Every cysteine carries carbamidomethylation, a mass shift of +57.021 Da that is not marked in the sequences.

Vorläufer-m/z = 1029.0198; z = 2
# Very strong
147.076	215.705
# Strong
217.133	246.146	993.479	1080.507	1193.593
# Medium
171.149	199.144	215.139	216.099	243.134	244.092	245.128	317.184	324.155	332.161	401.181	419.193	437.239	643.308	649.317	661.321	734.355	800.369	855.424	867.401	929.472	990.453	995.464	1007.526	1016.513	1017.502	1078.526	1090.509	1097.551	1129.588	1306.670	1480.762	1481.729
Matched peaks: a2 171.149 | b2 199.144 | y6-NH3 661.321 | y9-CH4SO 929.472 | y9 993.479 | y10-CH4SO 1016.513 | y10 1080.507 | y11-CH4SO 1129.588 | y11 1193.593 | y12 1306.670
Candidates, best first:
  VVSQYSSLLSPMSVDAVM[+15.9949]K [about even]
  VVSQYSSLLSPM[+15.9949]SVDAVMK [about even]

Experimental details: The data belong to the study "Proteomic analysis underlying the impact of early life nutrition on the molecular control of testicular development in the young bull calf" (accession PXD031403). Biological source: Bos taurus. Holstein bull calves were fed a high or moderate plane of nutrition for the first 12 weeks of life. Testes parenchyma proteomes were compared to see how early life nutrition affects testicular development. Digestion enzyme: trypsin. For these measurements the instrument was Q Exactive and fragmentation was done by HCD.